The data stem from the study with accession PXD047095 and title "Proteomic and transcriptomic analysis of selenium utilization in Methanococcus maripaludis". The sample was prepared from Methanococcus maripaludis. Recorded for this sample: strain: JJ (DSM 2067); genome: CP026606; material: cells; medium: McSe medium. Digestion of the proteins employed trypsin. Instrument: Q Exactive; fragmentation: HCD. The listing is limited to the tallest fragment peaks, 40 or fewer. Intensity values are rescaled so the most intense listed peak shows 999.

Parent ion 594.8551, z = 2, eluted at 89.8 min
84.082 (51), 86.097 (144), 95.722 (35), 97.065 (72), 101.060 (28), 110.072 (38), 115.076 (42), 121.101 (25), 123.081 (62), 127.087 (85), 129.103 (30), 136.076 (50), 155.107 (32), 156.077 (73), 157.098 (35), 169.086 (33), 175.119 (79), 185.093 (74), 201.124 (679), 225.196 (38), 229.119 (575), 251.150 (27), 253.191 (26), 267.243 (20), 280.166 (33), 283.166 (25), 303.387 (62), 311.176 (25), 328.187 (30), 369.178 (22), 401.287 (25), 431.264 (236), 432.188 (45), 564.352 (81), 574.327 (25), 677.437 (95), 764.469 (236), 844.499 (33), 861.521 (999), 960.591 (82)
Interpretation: DIVPSLYLLR 99%
Theoretical neutral mass: 1187.6914 Da
Precursor error: +3.6 ppm
Matched intensity: 79%
Observed mass: 1187.696 Da
Order taken from the database: D1-I2
Labelled peaks:
861.521: y7
201.124: a2
229.119: b2
764.469: y6
431.264: y7^2
86.097: imm L/I
677.437: y5
960.591: y8
564.352: y4
175.119: y1
185.093: internal PS
136.076: imm Y
157.098: internal PS-CO
844.499: y7-NH3
328.187: b3
401.287: y3
574.327: internal PSLYL